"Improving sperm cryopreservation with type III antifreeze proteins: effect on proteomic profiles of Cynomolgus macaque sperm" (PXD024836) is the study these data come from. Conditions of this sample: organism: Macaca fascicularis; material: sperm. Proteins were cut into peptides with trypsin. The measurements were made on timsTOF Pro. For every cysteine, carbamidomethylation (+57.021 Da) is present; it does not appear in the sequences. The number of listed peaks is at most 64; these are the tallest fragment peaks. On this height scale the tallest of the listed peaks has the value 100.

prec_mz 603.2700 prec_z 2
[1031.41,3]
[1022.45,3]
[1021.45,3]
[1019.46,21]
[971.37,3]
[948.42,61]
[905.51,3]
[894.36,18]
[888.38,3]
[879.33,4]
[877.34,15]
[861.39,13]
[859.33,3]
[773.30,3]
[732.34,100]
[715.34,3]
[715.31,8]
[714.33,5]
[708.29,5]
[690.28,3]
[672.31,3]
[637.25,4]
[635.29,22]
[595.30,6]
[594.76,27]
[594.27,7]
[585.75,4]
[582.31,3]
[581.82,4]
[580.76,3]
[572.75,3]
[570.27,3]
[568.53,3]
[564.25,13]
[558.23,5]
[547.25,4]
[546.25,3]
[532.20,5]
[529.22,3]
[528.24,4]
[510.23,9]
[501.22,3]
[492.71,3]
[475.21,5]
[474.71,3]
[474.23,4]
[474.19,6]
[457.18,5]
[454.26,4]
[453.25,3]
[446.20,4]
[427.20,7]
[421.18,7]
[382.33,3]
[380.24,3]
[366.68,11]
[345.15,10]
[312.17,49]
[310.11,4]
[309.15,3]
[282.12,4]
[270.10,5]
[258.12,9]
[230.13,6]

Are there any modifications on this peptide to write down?
Negative.

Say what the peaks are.
y2 312.17
y3 427.20
y4 564.25
y5 635.29
y6 732.34
y6++ 366.68
y7 861.39
y8 948.42
y9 1019.46
y9++ 510.23
b2 258.12
b3 345.15
b4 474.19
b8 894.36
b9 1031.41
y4-H2O 546.25
y6-H2O 714.33
y6-NH3 715.31
y9-H2O++ 501.22
a2 230.13
precursor-H2O++ 594.27
precursor-NH3++ 594.76
PAHD internal 421.18
PAHDH internal 558.23

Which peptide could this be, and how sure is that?
1. WASEPAHDHR, confident

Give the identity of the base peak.
The ion y6 gives the peak at m/z 732.34; it corresponds to the last 6 residues (PAHDHR), charge 1+.

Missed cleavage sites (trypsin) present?
None.

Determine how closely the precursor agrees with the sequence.
m/z calculated: 603.2760. Resulting error: -9.9 ppm.